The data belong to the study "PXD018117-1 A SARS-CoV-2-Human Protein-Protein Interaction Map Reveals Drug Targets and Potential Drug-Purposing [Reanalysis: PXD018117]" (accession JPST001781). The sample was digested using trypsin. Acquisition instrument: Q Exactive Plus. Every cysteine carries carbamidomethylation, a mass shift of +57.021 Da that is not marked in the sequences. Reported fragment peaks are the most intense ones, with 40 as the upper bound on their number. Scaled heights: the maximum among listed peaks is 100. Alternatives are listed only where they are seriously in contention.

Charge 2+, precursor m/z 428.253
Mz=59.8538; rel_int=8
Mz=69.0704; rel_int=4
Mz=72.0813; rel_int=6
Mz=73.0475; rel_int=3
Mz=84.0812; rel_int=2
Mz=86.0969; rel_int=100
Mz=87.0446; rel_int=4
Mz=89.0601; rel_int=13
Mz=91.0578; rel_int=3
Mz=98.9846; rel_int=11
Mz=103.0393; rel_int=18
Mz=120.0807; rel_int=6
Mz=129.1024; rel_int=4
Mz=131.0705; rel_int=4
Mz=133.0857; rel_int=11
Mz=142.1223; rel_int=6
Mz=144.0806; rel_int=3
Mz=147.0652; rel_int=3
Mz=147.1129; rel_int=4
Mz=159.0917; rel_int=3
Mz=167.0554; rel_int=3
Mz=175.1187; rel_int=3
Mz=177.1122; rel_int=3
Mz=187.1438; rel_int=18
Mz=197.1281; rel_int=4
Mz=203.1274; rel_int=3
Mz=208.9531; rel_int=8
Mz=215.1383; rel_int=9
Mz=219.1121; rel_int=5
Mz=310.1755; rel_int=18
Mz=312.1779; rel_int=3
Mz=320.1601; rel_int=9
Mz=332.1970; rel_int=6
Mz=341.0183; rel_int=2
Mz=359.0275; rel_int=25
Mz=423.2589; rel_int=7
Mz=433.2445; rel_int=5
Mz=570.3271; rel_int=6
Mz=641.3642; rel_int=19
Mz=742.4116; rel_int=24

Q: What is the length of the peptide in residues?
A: 7 residues in total.

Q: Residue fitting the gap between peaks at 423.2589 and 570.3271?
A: It works out to 147.0682, which fits phenylalanine (F) (residue mass 147.0684).

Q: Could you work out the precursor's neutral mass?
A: Neutral mass = 2 × (m/z − 1.00728) = 854.491 Da.

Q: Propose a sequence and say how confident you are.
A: ITAFIYK
Certainty: 0.99

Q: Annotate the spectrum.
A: imm. K-17 (84.08), imm. L/I (86.10), imm. F (120.08), y1-18 (129.10), y1 (147.11), a2 (187.14), b2-18 (197.13), b2 (215.14), internal-AF (219.11), y2 (310.18), internal-TAF (320.16), internal-AFI (332.20), y3 (423.26), b4 (433.24), y4 (570.33), y5 (641.36), y6 (742.41)

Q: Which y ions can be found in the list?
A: y1, y2, y3, y4, y5 and y6.